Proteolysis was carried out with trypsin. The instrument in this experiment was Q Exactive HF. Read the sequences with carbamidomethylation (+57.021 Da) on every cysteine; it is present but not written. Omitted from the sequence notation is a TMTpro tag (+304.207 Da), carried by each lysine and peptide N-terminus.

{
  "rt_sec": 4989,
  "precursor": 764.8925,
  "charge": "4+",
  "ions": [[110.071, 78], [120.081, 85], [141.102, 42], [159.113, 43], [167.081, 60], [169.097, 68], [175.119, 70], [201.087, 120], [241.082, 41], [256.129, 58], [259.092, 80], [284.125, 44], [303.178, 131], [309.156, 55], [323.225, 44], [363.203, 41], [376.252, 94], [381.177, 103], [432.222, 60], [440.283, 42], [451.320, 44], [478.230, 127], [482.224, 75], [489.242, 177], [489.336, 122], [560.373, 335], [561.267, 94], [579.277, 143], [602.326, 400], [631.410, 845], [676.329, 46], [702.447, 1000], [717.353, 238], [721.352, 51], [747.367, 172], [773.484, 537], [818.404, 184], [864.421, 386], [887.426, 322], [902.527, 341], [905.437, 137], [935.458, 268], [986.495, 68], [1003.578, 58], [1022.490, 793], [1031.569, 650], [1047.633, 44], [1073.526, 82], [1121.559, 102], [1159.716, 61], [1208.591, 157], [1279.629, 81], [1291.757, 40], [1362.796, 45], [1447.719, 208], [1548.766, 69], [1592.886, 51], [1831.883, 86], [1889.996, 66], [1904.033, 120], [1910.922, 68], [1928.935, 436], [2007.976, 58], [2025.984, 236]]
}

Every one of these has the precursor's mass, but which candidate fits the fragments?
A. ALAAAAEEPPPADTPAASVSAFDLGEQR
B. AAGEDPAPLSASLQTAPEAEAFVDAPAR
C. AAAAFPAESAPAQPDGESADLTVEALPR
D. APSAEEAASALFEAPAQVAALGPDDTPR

Answer A: ALAAAAEEPPPADTPAASVSAFDLGEQR. b and y ions matched to peaks: 25 for A, 2 for B, 2 for C and 3 for D.

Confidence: 0.99
Peak labels: 120.081 Imm-F | 141.102 int(PA-CO) | 169.097 int(PA) | 175.119 y1 | 201.087 int(AE) | 241.082 int(EE-H2O) | 259.092 int(EE) | 284.125 int(PAD) | 303.178 y2 | 363.203 int(PPPA) | 376.252 b1 | 381.177 int(PPAD) | 432.222 y3 | 478.230 int(PPPAD) | 482.224 int(PPADT) | 489.242 y4 | 489.336 b2 | 560.373 b3 | 579.277 int(PPPADT) | 602.326 y5 | 631.410 b4 | 702.447 b5 | 717.353 y6 | 773.484 b6 | 864.421 y7 | 902.527 b7 | 935.458 y8 | 1003.578 a8 | 1022.490 y9 | 1031.569 b8 | 1121.559 y10 | 1208.591 y11 | 1279.629 y12 | 1447.719 y14 | 1548.766 y15 | 1831.883 y18 | 1910.922 y19-H2O | 1928.935 y19 | 2007.976 y20-H2O | 2025.984 y20